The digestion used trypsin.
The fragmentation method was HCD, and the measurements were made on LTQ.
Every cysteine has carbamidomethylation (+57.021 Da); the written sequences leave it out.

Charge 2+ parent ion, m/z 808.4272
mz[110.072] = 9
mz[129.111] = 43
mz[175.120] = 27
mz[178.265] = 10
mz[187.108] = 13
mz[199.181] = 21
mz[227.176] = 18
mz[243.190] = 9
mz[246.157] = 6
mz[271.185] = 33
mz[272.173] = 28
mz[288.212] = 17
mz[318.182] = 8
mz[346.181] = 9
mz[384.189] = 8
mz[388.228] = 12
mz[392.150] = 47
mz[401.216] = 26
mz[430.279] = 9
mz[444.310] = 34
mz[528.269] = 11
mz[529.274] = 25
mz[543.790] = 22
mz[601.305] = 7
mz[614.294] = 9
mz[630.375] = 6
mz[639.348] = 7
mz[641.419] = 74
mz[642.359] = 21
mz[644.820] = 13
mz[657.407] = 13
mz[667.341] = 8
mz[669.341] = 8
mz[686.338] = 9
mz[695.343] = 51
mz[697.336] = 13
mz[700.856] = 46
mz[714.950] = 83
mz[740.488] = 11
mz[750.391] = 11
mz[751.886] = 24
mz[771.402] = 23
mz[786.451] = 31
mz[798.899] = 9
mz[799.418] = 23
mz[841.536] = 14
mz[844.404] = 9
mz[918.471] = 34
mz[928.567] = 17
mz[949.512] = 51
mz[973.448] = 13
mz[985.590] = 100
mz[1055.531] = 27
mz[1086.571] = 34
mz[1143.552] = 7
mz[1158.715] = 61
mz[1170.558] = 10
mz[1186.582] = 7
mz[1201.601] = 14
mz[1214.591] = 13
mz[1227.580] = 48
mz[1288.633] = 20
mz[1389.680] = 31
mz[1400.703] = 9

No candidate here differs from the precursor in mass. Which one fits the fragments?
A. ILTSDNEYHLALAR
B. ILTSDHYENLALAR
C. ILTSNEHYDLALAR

B

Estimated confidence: almost certain, 99%
Assignments:
Imm-H 110.072
y(1) 175.120
a(2) 199.181
b(2) 227.176
y(2) 246.157
y(4) 430.279
y(9) 2+ 543.790
y(10) 2+ 601.305
a(6) 639.348
y(11) 2+ 644.820
y(6) 657.407
b(6) 667.341
y(12)-H2O 2+ 686.338
y(12) 2+ 695.343
y(13) 2+ 751.886
y(7) 786.451
precursor-H2O 2+ 799.418
y(8) 949.512
y(9) 1086.571
b(10) 1186.582
y(10) 1201.601
y(11) 1288.633
y(12) 1389.680